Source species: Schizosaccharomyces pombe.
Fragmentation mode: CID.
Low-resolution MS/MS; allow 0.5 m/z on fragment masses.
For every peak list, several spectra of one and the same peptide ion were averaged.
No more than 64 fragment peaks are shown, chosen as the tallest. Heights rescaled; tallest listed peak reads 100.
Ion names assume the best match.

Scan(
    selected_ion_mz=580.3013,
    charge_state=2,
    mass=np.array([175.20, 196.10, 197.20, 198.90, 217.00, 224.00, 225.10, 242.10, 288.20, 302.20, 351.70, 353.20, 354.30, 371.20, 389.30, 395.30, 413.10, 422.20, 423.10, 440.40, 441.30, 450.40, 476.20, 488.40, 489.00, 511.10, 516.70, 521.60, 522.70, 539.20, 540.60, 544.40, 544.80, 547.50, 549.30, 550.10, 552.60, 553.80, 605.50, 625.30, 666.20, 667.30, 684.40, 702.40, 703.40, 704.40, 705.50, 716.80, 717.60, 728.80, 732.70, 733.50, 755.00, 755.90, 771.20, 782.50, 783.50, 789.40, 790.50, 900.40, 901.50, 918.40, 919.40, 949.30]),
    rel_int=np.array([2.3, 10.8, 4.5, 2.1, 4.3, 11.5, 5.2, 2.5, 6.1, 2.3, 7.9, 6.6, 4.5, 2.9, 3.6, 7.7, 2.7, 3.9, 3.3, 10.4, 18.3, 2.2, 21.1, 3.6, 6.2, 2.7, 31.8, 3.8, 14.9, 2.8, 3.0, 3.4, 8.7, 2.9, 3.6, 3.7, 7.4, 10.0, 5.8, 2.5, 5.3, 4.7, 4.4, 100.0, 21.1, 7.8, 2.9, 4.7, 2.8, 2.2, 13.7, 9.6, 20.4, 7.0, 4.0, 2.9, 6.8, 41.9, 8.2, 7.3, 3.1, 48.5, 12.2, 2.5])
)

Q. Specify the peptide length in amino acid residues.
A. 10 residues in total.

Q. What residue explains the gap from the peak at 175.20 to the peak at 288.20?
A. The two peaks differ by 113.00; this matches leucine or isoleucine (L/I), residue mass 113.08.

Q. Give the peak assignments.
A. 175.20 y1 | 288.20 y2 | 389.30 y3 | 476.20 y4 | 702.40 y6 | 789.40 y7 | 918.40 y8 | 516.70 y9++ | 242.10 b2 | 900.40 y8-H2O | 224.00 b2-H2O | 353.20 b3-H2O | 440.40 b4-H2O | 441.30 b4-NH3 | 666.20 b6-H2O | 703.40 y6 13C | 790.50 y7 13C | 919.40 y8 13C

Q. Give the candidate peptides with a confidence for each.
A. QLESPESTLR
Conf.: very high